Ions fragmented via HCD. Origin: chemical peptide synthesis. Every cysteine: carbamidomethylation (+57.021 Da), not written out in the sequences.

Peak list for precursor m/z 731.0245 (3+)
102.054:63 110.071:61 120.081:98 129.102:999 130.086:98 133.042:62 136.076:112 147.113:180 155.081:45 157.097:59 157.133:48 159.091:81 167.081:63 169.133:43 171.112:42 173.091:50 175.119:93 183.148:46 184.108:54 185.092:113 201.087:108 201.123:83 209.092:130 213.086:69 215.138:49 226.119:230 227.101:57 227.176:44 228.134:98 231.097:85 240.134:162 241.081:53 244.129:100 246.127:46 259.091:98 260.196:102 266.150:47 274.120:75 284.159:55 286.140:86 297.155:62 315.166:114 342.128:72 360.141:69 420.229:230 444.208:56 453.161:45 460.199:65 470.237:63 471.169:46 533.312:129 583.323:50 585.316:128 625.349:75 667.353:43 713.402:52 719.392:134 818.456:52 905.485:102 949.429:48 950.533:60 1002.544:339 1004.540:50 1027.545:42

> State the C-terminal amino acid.
Lysine, K.

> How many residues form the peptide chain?
18 amino acid residues.

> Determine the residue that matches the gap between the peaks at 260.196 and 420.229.
The observed gap, 160.033, agrees with the residue mass of cysteine (C) with carbamidomethylation, 160.031.

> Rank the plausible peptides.
DKAEEETEEKPSVWLCLK
How sure: high, 99%

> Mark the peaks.
mz,ion
129.102,y1-18
1002.544,y8
226.119,b2-18
420.229,y3
147.113,y1
719.392,y5
533.312,y4
315.166,b3
905.485,y7
260.196,y2
244.129,b2
130.086,y1-17
159.091,W immonium
342.128,internal EET-18
360.141,internal EET
460.199,internal WLC
470.237,internal PSVW
102.054,E immonium
297.155,b3-18
133.042,C(cam) immonium
227.101,b2-17
444.208,b4
284.159,internal PSV
818.456,y6
583.323,internal PSVWL
266.150,internal PSV-18

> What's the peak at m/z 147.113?
Assignment for m/z 147.113: y1, i.e. the last residue (K), charge 1+.